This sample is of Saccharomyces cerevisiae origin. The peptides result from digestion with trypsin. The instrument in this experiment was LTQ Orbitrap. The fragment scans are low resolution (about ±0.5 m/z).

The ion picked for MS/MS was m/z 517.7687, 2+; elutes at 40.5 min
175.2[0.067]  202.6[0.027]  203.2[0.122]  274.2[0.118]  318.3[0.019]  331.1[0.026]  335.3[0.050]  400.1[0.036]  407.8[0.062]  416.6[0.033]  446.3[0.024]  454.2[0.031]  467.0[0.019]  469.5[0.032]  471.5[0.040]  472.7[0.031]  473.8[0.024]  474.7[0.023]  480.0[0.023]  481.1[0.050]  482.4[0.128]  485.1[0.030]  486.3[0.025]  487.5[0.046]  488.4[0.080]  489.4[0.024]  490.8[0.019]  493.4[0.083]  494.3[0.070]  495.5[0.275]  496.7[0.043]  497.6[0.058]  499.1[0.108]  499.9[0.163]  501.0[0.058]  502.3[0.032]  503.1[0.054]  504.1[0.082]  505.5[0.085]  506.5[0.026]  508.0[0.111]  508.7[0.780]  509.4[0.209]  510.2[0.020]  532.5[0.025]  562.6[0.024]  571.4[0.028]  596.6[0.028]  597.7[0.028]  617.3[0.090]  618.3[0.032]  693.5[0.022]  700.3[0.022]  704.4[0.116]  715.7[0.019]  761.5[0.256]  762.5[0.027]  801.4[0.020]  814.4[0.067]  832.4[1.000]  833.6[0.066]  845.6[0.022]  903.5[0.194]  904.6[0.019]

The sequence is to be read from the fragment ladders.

Converting the precursor at m/z 517.7687 (2+) to neutral mass gives 1033.523 Da.

Here is the y series, read from the C-terminus and starting from water plus a proton (19.018):
y 454.2: +435.2 = unidentified residues
y 617.3: +163.1 = Y
y 704.4: +87.1 = S
y 761.5: +57.1 = G
y 832.4: +70.9 = A
y 903.5: +71.1 = A
Going from the last y ion to the whole peptide (MH+): 131.0 = M

The b ladder begins at 1.007 (a proton) and is read from the N-terminus:
b2 203.2: +202.2 = possibly A + M, or D + S, or T + T
b3 274.2: +71.0 = A
b4 331.1: +56.9 = G

Sequence with mass gaps: MAAGSY<435.2>.

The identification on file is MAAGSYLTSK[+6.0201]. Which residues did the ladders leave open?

LTSK[+6.0201] accounts for the 435.2 gap (calc. 435.279).
Whole peptide: calculated 1033.521 Da, measured 1033.523.

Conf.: 0.99
Fragment assignments:
454.2 y(4)
617.3 y(5)
704.4 y(6)
761.5 y(7)
832.4 y(8)
903.5 y(9)
203.2 b(2)
274.2 b(3)
331.1 b(4)
814.4 y(8)-H2O
175.2 a(2)
508.7 precursor-H2O(2+)
618.3 y(5) isotope
762.5 y(7) isotope
904.6 y(9) isotope